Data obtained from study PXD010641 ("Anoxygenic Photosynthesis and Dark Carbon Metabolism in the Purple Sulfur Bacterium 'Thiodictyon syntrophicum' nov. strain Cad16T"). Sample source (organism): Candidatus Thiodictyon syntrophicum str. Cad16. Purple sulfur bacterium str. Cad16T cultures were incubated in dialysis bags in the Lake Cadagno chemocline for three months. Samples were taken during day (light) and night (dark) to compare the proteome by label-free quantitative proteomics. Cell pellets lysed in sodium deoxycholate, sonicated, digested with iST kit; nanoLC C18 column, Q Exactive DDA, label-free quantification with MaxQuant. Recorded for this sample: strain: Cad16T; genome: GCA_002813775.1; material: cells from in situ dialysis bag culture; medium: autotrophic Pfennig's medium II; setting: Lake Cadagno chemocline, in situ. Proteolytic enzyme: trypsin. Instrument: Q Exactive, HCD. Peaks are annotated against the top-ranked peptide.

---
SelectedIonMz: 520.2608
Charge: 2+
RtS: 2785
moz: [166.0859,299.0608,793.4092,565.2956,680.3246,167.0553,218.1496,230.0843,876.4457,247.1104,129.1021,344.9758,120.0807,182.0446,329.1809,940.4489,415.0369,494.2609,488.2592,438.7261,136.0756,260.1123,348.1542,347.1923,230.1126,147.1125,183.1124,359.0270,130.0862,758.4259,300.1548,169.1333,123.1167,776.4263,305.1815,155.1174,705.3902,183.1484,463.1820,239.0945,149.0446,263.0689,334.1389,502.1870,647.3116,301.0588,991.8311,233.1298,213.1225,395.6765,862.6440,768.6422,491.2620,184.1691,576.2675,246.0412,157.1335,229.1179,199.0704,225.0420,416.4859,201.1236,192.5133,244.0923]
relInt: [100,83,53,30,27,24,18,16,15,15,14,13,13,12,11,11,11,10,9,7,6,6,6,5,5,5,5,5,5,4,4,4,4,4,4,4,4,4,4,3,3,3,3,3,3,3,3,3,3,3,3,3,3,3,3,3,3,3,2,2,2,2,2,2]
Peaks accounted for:
147.1125,y1 +K
218.1496,y2 +A
347.1923,y3 +E
494.2609,y4 +F
565.2956,y5 +A
680.3246,y6 +D
793.4092,y7 +L
940.4489,y8 +M(ox)
247.1104,b2 +VM(ox)
129.1021,y1-H2O
130.0862,y1-NH3
201.1236,y2-NH3
329.1809,y3-H2O
876.4457,y8-CH4SO
183.1124,b2-CH4SO
488.2592,precursor-CH4SO^2+
300.1548,int(LDA)
334.1389,int(DAF)
348.1542,int(AFE)
463.1820,int(DAFE)
120.0807,immonium F
Suggested sequence: VM(ox)LDAFEAK
Est. probability: 99%
Mods: oxidation on M2; Formula: C46H74N10O15S; Precursor mass error: +1.4 ppm; Matched intensity: 41%; Cleavages seen: 8 of 8; Protein match: ATP synthase gamma chain (atpG, A0A2K8UGA9); Protein positions: 156-164; Precursor neutral mass: 1038.507 Da; Order not fixed by the main ion series: none